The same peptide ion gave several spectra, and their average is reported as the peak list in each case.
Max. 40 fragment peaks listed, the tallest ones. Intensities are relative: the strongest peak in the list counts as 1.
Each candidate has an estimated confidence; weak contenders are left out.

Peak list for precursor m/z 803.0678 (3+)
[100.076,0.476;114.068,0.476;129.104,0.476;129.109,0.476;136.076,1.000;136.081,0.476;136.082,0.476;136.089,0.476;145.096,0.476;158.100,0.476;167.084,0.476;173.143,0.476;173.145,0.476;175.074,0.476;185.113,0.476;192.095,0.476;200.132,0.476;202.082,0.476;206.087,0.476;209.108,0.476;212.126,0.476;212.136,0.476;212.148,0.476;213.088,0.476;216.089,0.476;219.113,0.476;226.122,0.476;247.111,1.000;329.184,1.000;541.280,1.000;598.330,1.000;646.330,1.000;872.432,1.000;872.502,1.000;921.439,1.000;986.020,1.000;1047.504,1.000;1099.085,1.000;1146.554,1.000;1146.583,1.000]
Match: ATYTLNPDGTVKVVNETWADGR (tentative)
Annotated peaks: y9 = 1047.504; y10 = 1146.554; y16^2+ = 872.432; y18^2+ = 986.020; b6-H2O = 646.330; a2 = 145.096; int TLN = 329.184; Imm-Y = 136.076

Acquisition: The sample analysed here came from Zea mays. MS/MS fragmentation: CID.